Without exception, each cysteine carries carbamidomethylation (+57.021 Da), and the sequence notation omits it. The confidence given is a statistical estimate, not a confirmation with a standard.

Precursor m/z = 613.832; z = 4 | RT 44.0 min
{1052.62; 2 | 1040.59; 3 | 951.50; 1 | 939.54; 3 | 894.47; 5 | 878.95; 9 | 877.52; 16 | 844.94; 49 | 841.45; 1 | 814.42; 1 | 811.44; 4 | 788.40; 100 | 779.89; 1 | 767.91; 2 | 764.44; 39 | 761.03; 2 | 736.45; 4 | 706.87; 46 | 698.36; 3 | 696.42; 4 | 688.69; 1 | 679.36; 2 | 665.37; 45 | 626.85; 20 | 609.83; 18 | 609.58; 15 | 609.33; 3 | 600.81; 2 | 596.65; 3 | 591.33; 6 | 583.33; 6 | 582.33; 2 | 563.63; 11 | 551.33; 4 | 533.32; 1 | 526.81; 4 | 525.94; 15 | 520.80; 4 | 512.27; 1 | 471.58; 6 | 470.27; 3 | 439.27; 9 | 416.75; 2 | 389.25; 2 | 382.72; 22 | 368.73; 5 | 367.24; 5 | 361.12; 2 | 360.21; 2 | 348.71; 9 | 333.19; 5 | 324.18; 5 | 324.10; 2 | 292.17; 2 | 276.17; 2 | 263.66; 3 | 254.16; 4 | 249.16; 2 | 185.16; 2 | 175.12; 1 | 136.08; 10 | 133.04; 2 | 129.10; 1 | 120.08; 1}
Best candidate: RPLPSNVLYCAEIKDIGHLTR
Confidence in the match: near certain, 99%
Other contenders: none
Modifications: only the fixed ones
Elemental formula: C108H178N32O31S
Monoisotopic mass: 2451.3056 Da
Order taken from the database: R1-P2, P4-S5
Peak identities: 133.04 -> imm C(cam), 136.08 -> imm Y, 175.12 -> y1, 254.16 -> b2, 263.66 -> y4^2+, 276.17 -> y2, 292.17 -> y5^2+, 324.10 -> int(YC), 324.18 -> b6-H2O^2+, 333.19 -> b6^2+, 348.71 -> y6^2+, 361.12 -> int(CAE), 367.24 -> b3, 382.72 -> b7^2+, 389.25 -> y3, 439.27 -> b8^2+, 470.27 -> y8^2+, 471.58 -> y12^3+, 520.80 -> b9^2+, 525.94 -> y13^3+, 526.81 -> y9^2+, 533.32 -> b5-H2O, 551.33 -> b5, 563.63 -> y14^3+, 582.33 -> y10-H2O^2+, 583.33 -> y5, 591.33 -> y10^2+, 596.65 -> y15^3+, 600.81 -> b10^2+, 609.33 -> precursor-H2O^4+, 609.58 -> precursor-NH3^4+, 609.83 -> precursor-NH3^4+ isotope, 626.85 -> y11^2+, 665.37 -> b6, 688.69 -> b18^3+, 696.42 -> y6, 698.36 -> y12-NH3^2+, 706.87 -> y12^2+, 736.45 -> a7, 764.44 -> b7, 788.40 -> y13^2+, 811.44 -> y7, 844.94 -> y14^2+, 877.52 -> b8, 878.95 -> b15^2+, 894.47 -> y15^2+, 939.54 -> y8, 951.50 -> y16^2+, 1040.59 -> b9, 1052.62 -> y9

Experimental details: Conditions of this sample: run type: standard. Peptides were fragmented with HCD. The peptides are synthetic standards.